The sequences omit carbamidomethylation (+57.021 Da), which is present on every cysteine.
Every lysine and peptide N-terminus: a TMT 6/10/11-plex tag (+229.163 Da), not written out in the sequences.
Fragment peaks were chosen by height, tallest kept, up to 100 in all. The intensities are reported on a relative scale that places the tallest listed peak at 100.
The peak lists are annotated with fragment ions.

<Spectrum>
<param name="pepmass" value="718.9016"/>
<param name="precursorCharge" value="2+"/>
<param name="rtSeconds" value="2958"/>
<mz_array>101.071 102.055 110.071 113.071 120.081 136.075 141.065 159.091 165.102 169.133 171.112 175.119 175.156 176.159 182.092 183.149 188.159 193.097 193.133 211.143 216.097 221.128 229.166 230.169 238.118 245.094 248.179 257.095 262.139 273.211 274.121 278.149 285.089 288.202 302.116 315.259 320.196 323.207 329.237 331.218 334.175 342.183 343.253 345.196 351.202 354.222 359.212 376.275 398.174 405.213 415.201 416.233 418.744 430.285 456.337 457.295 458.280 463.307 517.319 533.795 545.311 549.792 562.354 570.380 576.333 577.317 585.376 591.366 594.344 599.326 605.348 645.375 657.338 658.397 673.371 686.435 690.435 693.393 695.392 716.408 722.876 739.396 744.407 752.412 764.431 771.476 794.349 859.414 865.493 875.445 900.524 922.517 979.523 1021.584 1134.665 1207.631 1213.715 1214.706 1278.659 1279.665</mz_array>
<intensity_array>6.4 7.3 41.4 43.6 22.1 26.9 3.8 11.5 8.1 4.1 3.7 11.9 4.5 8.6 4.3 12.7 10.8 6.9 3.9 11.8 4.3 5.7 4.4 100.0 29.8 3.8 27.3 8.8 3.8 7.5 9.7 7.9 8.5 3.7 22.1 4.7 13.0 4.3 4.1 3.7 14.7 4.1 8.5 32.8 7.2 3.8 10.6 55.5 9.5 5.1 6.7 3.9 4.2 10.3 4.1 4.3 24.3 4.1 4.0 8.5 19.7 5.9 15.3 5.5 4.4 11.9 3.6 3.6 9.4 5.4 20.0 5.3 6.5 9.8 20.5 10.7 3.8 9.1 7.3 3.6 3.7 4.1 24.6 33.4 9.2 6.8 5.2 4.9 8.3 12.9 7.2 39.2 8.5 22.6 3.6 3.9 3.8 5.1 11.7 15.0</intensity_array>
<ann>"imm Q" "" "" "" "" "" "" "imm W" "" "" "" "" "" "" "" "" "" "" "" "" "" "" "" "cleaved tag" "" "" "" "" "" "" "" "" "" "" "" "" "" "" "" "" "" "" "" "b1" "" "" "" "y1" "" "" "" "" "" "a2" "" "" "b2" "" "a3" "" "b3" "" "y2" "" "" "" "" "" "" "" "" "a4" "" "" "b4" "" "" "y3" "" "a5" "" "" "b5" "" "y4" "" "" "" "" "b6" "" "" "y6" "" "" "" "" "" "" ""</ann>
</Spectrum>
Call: DLSQAMWK [99%]
PTMs: only the fixed ones
Molecular formula: C59[13C]8H107N13[15N]2O17S
Monoisotopic mass: 1435.7899 Da
Mass error: -0.9 ppm
Share of listed intensity explained: 32%
Cleavages seen: 7 of 7
Source protein: Unconventional myosin-Ib (MYO1B, O43795)
Protein positions: 537-544
Organism: Homo sapiens
Measured neutral mass: 1435.789 Da

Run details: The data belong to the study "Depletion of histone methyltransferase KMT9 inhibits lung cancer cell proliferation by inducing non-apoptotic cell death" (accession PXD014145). The sample analysed here came from Homo sapiens. Cells lysed in RapiGest/HEPES, reduced (DTT), alkylated (iodoacetamide), two-step trypsin digestion, iST desalting, TMT-10plex labelling, high-pH reversed-phase fractionation; nanoLC C18 on Q Exactive Plus, DDA top-10. Sample conditions: strain: A549; material: cells; time: 3 days after transfection; medium: DMEM with 10% fetal calf serum; mixed conditions: siControl and siKMT9alpha knock-down, 4 replicates each. Digestion: trypsin. Fragmented using HCD.